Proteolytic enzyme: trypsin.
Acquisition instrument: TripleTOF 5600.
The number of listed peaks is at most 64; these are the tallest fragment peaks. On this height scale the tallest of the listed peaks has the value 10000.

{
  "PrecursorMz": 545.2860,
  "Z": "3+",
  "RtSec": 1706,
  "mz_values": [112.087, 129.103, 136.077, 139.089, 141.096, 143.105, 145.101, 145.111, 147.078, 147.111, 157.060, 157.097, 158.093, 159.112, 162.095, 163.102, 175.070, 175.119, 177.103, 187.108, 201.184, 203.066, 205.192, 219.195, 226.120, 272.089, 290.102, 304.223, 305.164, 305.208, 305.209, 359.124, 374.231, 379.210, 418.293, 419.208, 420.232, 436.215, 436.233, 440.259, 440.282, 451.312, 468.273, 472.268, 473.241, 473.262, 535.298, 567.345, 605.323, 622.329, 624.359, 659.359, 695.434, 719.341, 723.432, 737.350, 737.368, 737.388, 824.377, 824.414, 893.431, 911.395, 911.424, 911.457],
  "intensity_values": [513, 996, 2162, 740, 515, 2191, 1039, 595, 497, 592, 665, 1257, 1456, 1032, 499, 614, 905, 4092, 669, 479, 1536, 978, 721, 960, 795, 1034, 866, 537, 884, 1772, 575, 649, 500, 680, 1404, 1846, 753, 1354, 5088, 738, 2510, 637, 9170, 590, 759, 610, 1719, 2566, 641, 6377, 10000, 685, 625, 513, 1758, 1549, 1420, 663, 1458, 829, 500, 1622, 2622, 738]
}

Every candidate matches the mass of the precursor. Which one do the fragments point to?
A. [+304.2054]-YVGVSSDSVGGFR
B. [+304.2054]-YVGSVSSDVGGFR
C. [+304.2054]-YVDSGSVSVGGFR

A
For the b and y ions, the match counts are 12 for A, 9 for B and 7 for C.

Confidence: confident
Assigned peaks:
112.087  immonium R-NH3
129.103  internal VG-CO
136.077  immonium Y
147.078  internal SS-CO
157.060  internal SS-H2O
157.097  internal VG
158.093  y1-NH3
159.112  internal VS-CO
175.070  internal SS
175.119  y1
187.108  internal VS
203.066  internal SD
305.164  y2-NH3
305.209  cleaved tag
379.210  y3
419.208  y4-NH3
436.233  y4
440.282  a1
468.273  b1
535.298  y5
567.345  b2
622.329  y6
624.359  b3
695.434  a4
719.341  y7-H2O
723.432  b4
737.350  y7
824.377  y8
911.424  y9